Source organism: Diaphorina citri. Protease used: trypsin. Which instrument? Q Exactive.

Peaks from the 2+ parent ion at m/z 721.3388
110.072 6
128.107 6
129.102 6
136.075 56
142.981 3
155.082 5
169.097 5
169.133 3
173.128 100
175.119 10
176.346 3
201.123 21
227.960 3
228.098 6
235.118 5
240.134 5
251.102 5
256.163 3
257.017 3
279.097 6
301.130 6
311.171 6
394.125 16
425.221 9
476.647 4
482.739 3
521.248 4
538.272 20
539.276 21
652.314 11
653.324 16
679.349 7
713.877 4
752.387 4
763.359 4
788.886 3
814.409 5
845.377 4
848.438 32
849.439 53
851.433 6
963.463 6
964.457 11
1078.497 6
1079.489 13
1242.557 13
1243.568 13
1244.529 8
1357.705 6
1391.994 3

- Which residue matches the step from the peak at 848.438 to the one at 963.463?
  It works out to 115.025, which fits aspartate (D) (residue mass 115.027).

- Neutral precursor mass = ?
  The value is 1440.663 Da, the product of (m/z − 1.00728) and 2.

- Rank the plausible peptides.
  1. SIYDDPVNPHER, secure, 99%

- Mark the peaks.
  - 110.072: immonium H
- 136.075: immonium Y
- 173.128: a2
- 175.119: y1
- 201.123: b2
- 235.118: PH internal
- 251.102: YD-CO internal
- 279.097: YD internal
- 311.171: PVN internal
- 394.125: YDD internal
- 521.248: y4-NH3
- 538.272: y4
- 652.314: y5
- 848.438: y7
- 963.463: y8
- 1078.497: y9

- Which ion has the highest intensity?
  The identity of the m/z 173.128 peak is a2: the first 2 residues (SI), charge 1+, minus CO.

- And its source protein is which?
  Uncharacterized protein LOC103524647 isoform X1 (LOC103524647, A0A1S3DUM4), residues 87 to 98.